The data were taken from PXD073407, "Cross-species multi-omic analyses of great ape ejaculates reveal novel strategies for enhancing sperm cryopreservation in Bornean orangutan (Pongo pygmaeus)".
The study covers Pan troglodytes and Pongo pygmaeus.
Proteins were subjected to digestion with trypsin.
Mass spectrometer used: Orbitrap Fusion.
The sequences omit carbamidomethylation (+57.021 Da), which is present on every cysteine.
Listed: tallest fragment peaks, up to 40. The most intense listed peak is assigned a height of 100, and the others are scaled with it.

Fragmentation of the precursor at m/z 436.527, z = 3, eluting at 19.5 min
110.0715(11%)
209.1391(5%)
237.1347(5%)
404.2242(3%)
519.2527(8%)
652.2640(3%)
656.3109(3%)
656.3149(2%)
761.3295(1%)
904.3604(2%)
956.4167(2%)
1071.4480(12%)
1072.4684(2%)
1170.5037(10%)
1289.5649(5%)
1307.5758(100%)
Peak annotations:
  110.07 immonium H
  209.14 a2
  237.13 b2
  404.22 y3
  519.25 y4
  652.26 b6
  656.31 y5
  904.36 b8
  956.42 y8
  1071.45 y9
  1170.50 y10
  1307.58 precursor
Sequence: HVDANDHDQTR
Reliability: 99%
Modified residues: none
Explained intensity: 94%
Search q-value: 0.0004
Measured neutral mass: 1306.559 Da